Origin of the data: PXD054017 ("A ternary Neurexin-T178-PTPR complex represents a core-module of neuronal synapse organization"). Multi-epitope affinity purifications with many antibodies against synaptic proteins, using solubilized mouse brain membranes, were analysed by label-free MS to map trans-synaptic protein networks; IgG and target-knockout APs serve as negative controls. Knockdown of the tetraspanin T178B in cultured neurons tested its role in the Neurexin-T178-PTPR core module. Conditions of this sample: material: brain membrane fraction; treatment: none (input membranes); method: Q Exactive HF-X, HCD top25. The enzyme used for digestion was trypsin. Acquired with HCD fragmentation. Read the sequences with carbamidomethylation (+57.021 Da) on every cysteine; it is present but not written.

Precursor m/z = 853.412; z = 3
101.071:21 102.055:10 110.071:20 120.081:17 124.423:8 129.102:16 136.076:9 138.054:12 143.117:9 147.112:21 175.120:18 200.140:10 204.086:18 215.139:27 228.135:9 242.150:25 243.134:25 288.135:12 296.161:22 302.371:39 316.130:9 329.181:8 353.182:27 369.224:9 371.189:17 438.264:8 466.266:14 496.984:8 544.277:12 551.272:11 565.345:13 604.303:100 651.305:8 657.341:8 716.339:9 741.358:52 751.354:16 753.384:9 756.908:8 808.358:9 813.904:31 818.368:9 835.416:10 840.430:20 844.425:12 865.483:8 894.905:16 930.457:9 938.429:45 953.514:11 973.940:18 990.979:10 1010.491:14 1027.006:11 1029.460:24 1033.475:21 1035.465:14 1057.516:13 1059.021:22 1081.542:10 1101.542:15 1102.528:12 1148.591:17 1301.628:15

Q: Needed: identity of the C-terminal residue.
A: R, that is, arginine.

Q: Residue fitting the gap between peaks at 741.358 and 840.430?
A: Spacing 99.072 -> valine (V), residue mass 99.068.

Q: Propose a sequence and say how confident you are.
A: ELAGLQASGTEAEAENFVHPTGSSR (0.99)

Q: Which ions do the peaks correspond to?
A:
* 101.071 = imm. Q
* 102.055 = a1
* 110.071 = imm. H
* 120.081 = imm. F
* 175.120 = y1
* 215.139 = a2
* 242.150 = internal LQ
* 243.134 = b2
* 296.161 = b3-H2O
* 353.182 = b4-H2O
* 371.189 = b4
* 466.266 = b5-H2O
* 551.272 = y10²⁺
* 604.303 = y6
* 651.305 = y12²⁺
* 741.358 = y7
* 751.354 = y14²⁺
* 753.384 = b8-NH3
* 840.430 = y8
* 894.905 = y17²⁺
* 938.429 = y18²⁺
* 973.940 = y19²⁺
* 1029.460 = y20-NH3²⁺
* 1057.516 = b11
* 1101.542 = y10
* 1102.528 = y10+i
* 1301.628 = y12